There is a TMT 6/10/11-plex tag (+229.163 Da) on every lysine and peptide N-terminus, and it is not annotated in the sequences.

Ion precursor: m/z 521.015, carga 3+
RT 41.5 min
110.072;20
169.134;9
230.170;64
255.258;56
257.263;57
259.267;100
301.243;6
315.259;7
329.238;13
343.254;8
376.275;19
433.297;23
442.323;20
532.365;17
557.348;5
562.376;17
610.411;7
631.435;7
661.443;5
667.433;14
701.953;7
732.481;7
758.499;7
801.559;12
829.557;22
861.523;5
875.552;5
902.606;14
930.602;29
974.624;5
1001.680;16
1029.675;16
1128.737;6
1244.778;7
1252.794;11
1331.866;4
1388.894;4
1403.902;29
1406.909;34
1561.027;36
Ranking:
#1 IKETVVGK [very strong]
Modified residues: only the fixed ones
Formula: C63[13C]12H132N13[15N]3O18
Share of listed intensity explained: 41%
Precursor neutral mass: 1560.023 Da
Order not fixed by the main ion series: none
Assignments:
376.275 → y1
433.297 → y2
532.365 → y3
631.435 → y4
732.481 → y5
861.523 → y6
343.254 → b1
829.557 → b3
930.602 → b4
1029.675 → b5
1128.737 → b6
315.259 → a1
801.559 → a3
902.606 → a4
1001.680 → a5
1561.027 → parent
230.170 → intact tag

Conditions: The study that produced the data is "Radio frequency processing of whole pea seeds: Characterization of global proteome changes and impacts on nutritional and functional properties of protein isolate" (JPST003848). Source organism: Lathyrus oleraceus subsp. oleraceus. The sample: material: seed protein isolate. Cleavage enzyme: trypsin. The instrument was Q Exactive.